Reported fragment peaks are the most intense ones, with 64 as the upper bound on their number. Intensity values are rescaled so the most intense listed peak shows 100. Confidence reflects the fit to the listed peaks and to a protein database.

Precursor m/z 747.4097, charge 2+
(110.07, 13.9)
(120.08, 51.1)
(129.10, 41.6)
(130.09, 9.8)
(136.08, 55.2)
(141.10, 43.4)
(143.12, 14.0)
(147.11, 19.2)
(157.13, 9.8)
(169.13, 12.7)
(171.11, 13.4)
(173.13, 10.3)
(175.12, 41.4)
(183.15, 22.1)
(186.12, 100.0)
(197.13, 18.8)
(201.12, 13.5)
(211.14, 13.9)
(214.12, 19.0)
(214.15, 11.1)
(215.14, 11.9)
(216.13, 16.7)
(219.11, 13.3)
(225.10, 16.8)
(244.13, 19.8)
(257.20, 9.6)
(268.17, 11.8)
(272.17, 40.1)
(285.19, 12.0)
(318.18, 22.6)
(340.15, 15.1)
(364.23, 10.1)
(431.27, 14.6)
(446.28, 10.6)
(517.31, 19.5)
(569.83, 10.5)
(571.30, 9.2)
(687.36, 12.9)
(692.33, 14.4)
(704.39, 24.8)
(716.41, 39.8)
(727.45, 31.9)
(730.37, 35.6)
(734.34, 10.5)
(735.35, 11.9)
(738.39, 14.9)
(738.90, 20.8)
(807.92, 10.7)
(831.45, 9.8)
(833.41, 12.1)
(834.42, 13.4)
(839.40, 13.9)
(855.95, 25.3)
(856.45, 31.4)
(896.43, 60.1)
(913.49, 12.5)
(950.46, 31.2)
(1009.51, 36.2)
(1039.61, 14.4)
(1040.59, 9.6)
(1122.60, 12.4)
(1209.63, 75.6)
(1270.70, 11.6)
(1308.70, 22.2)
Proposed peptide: K(cam)VSILGFGSFEPR (fair, 70%); else (cam)-KVSILGFGSFEPR (speculative, 15%)
Measured neutral mass: 1492.805 Da
Ions assigned (top candidate): 175.12 [y1]; 272.17 [y2]; 692.33 [y6]; 839.40 [y7]; 896.43 [y8]; 1009.51 [y9]; 1122.60 [y10]; 1209.63 [y11]; 1308.70 [y12]; 285.19 [b2]; 268.17 [b2-NH3]; 257.20 [a2]; 738.90 [precursor-NH3²⁺]; 318.18 [internal-LGF]; 431.27 [internal-ILGF]; 120.08 [imm(F)]

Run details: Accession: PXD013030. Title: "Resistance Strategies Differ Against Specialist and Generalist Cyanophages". Proteins were subjected to digestion with trypsin. Peptides were fragmented with HCD and the spectra were recorded on Q Exactive.